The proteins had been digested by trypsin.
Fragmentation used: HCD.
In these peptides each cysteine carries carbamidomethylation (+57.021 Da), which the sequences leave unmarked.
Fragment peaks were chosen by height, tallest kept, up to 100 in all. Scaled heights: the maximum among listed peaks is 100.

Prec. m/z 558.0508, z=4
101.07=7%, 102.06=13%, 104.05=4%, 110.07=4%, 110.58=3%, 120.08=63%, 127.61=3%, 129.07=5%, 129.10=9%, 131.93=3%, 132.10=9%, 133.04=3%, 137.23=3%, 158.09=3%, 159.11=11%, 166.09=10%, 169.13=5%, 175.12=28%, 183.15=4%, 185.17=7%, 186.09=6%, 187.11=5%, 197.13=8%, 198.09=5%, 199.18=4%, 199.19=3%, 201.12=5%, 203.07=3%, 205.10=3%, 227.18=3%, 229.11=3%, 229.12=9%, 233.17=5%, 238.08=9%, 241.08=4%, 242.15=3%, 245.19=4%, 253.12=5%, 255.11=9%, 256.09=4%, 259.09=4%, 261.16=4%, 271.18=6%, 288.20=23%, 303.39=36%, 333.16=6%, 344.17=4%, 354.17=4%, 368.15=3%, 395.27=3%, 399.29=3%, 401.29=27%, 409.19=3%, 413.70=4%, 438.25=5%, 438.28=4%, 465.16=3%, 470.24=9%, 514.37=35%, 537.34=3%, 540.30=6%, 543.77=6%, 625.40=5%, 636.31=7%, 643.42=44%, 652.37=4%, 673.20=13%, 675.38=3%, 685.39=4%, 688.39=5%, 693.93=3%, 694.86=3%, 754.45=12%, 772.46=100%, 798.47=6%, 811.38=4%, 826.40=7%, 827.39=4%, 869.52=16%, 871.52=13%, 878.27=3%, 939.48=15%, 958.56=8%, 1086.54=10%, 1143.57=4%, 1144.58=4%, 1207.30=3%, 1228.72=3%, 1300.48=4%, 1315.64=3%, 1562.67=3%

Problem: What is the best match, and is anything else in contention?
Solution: KTAHCIDLFGQSVEELLLR (very high, 99%)

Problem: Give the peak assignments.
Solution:
- 101.07: imm(Q)
- 102.06: imm(E)
- 110.07: imm(H)
- 120.08: imm(F)
- 133.04: imm(C(cam))
- 158.09: y1-NH3
- 159.11: internal SV-CO
- 175.12: y1
- 186.09: internal GQ
- 187.11: internal SV
- 199.18: internal LL-CO
- 201.12: internal ID-CO
- 205.10: internal FG
- 227.18: internal LL
- 229.12: internal ID
- 233.17: internal LF-CO
- 241.08: internal EE-H2O
- 259.09: internal EE
- 261.16: internal LF
- 271.18: y2-NH3
- 288.20: y2
- 333.16: internal FGQ
- 401.29: y3
- 413.70: b7²⁺
- 438.25: b4
- 470.24: b8²⁺
- 514.37: y4
- 543.77: b9²⁺
- 625.40: y5-H2O
- 636.31: b11²⁺
- 643.42: y5
- 754.45: y6-H2O
- 772.46: y6
- 826.40: b7
- 871.52: y7
- 939.48: b8
- 958.56: y8
- 1086.54: b9
- 1143.57: b10

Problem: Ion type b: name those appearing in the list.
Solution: b4, b7, b8, b9, b10 and b11.

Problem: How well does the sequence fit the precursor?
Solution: Computed m/z 558.0479, giving +5.3 ppm error.

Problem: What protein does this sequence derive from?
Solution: Very long-chain specific acyl-CoA dehydrogenase, mitochondrial (CG7461-RB, C9QPI7), residues 524 to 542 (other genes whose proteins hold it: 1).